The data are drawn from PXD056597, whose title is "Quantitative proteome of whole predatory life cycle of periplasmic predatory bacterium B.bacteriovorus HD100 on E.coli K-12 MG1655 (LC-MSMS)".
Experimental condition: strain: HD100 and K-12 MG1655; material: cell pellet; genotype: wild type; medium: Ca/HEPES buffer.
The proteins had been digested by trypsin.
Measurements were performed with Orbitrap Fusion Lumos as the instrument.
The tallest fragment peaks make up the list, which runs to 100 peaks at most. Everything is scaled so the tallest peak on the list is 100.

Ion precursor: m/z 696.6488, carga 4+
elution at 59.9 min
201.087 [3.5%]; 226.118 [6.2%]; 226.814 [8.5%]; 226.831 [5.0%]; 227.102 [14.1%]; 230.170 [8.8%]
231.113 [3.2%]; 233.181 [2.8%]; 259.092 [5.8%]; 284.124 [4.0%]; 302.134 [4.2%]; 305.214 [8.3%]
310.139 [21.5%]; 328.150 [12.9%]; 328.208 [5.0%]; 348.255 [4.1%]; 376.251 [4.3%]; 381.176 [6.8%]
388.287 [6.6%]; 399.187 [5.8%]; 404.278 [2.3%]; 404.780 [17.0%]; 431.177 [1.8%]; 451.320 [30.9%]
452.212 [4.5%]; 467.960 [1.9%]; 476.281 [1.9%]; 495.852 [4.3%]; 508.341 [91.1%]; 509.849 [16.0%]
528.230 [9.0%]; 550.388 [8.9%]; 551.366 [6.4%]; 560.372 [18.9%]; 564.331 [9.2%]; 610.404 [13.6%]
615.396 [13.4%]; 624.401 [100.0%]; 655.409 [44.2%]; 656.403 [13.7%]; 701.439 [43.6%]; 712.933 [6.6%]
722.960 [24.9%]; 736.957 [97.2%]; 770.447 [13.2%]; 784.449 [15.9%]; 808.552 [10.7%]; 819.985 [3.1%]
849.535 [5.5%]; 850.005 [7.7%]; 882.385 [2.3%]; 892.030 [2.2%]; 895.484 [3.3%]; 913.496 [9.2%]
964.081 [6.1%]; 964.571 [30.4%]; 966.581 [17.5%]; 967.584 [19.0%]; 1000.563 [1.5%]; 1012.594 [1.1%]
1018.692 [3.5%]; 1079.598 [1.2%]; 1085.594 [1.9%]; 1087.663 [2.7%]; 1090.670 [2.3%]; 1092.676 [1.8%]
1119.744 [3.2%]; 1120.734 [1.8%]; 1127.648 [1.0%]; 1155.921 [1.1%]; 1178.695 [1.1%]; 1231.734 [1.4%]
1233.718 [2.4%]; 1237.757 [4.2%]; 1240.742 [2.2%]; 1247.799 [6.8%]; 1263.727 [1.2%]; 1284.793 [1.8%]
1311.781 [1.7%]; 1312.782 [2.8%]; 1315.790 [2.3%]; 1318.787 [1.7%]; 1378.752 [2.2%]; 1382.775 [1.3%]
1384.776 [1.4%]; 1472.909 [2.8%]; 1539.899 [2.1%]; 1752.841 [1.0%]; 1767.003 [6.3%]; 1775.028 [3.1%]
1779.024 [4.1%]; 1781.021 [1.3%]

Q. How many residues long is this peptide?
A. Peptide length = 18 residues.

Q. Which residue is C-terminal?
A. K (lysine).

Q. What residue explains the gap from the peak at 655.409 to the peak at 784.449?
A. The separation is 129.040, consistent with glutamate (E) at residue mass 129.043.

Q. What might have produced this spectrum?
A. (tmtpro)-AK(tmtpro)PITQPGAPETAEEFGK(tmtpro)
Probability: 99%
Other possibilities: nothing close

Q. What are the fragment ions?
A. {"internal AE": 201.087, "internal QP": 226.118, "internal PE": 227.102, "internal EE": 259.092, "internal ETA-H2O": 284.124, "internal ETA": 302.134, "intact tag": 305.214, "internal PET-H2O": 310.139, "internal PET": 328.150, "y3^2+": 328.208, "a1": 348.255, "b1": 376.251, "internal APET": 399.187, "b2^2+": 404.780, "internal ETAE": 431.177, "y1": 451.320, "internal PGAPE": 452.212, "y2": 508.341, "b4^2+": 509.849, "internal PETAE": 528.230, "b5-H2O^2+": 551.366, "b5^2+": 560.372, "b6-H2O^2+": 615.396, "b6^2+": 624.401, "y3": 655.409, "b8^2+": 701.439, "b9^2+": 736.957, "y4": 784.449, "b2": 808.552, "b11^2+": 850.005, "y5-H2O": 895.484, "y5": 913.496, "b14^2+": 1000.563, "b4": 1018.692, "b5": 1119.744, "b6": 1247.799, "b9": 1472.909}

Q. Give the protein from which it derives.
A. Endonuclease MutS2 (mutS, Q6MNH7), residues 606 to 623.

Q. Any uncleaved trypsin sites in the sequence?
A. No.

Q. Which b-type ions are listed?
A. b1, b2, b4, b5, b6, b8, b9, b11 and b14.

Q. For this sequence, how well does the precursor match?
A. Calculated m/z: 696.6494; error: -0.9 ppm.